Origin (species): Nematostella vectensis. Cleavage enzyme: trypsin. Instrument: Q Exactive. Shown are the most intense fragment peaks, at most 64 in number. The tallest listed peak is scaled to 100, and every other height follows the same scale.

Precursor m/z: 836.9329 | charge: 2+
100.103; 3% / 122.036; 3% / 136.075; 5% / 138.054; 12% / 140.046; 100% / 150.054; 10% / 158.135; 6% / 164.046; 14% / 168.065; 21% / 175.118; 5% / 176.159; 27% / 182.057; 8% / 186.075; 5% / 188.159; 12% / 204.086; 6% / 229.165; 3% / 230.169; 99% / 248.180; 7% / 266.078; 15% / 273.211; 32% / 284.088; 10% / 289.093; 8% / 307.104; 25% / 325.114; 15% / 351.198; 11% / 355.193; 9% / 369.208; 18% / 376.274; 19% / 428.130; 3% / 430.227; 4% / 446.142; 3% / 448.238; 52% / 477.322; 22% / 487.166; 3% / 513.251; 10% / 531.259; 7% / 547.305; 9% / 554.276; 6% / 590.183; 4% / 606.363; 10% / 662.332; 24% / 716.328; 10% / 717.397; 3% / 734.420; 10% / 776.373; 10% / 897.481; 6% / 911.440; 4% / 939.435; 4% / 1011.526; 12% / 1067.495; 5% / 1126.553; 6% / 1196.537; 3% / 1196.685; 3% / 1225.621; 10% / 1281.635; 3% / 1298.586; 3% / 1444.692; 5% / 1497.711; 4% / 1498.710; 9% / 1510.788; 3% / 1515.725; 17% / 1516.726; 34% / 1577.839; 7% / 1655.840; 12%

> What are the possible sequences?
  [TMT6plex]-W[Dioxidation]VDNYQETK[TMT6plex] (0.90)

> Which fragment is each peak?
136.08 [imm(Y)], 230.17 [tag ion], 376.27 [y1], 448.24 [b1], 477.32 [y2], 547.31 [b2], 606.36 [y3], 662.33 [b3], 717.40 [y4-NH3], 734.42 [y4], 776.37 [b4], 897.48 [y5], 911.44 [a5], 939.44 [b5], 1011.53 [y6], 1067.50 [b6], 1126.55 [y7], 1196.54 [b7], 1225.62 [y8]

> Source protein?
Failed axon connections homolog (NEMVEDRAFT_v1g98829, A7RZI7), residues 108 to 116.

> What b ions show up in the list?
b1, b2, b3, b4, b5, b6 and b7.

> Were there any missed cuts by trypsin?
No, none.